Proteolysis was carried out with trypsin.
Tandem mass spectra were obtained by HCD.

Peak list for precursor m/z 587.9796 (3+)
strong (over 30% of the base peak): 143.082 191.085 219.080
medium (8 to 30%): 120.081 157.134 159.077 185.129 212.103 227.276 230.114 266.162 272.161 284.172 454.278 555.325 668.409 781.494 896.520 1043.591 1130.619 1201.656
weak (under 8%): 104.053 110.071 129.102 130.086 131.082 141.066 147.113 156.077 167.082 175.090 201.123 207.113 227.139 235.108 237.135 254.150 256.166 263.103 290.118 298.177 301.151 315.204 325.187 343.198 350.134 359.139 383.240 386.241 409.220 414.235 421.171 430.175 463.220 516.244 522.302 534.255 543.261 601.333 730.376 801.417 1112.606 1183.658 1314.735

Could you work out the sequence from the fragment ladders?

Precursor m/z 587.9796 at 3+ works out to 1760.917 Da neutral mass.

The y-ion series, read from the C-terminus, with a start of 19.018 (water plus a proton):
y1 147.113: +128.095 = K
y2 284.172: +137.059 = H
y3 383.240: +99.068 = V
y4 454.278: +71.038 = A
y5 555.325: +101.047 = T
y6 668.409: +113.084 = L/I
y7 781.494: +113.085 = L/I
y8 896.520: +115.026 = D
y9 1043.591: +147.071 = F
y10 1130.619: +87.028 = S
y11 1201.656: +71.037 = A
y12 1314.735: +113.079 = L/I
Difference between MH+ and the last y ion: 447.19 = residues left unassigned

Beginning at a proton (1.007), read the b ions from the N-terminus:
b2 219.080: +218.073 = tentatively A + M(+15.99), or M + S, order unknown
b3 290.118: +71.038 = A

Across the two ladders, b 290.118 to the complement of y 1314.735: 158.08 = tentatively A + S, or G + T, order unknown

Reading, N- to C-terminus: {218.073}A{158.08}LASFDLLTAVHK (unresolved stretches are given as masses). L is written for L/I.

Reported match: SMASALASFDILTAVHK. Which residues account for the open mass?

218.073 Da is SM, whose residues add up to 218.073.
158.08 Da is SA, whose residues add up to 158.069.
Total: 1760.913 Da calculated, 1760.917 Da from the precursor.

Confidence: 99%
Peak annotations: [(147.113, "y1"), (284.172, "y2"), (383.240, "y3"), (454.278, "y4"), (555.325, "y5"), (668.409, "y6"), (781.494, "y7"), (896.520, "y8"), (1043.591, "y9"), (522.302, "y9++"), (1130.619, "y10"), (1201.656, "y11"), (601.333, "y11++"), (1314.735, "y12"), (219.080, "b2"), (290.118, "b3"), (129.102, "y1-H2O"), (130.086, "y1-NH3"), (266.162, "y2-H2O"), (1112.606, "y10-H2O"), (1183.658, "y11-H2O"), (359.139, "b4-H2O"), (430.175, "b5-H2O"), (543.261, "b6-H2O"), (191.085, "a2"), (131.082, "internal AS-CO"), (141.066, "internal AS-H2O"), (157.134, "internal AL-CO"), (159.077, "internal AS"), (185.129, "internal AL"), (207.113, "internal SF-CO"), (212.103, "internal ASA-H2O"), (230.114, "internal ASA"), (235.108, "internal SF"), (237.135, "internal VH"), (254.150, "internal SAL-H2O"), (256.166, "internal ALA"), (263.103, "internal FD"), (272.161, "internal SAL"), (343.198, "internal ASAL"), (350.134, "internal SFD"), (409.220, "internal TAVH"), (421.171, "internal ASFD"), (463.220, "internal SFDI"), (104.053, "imm. M"), (110.071, "imm. H"), (120.081, "imm. F")]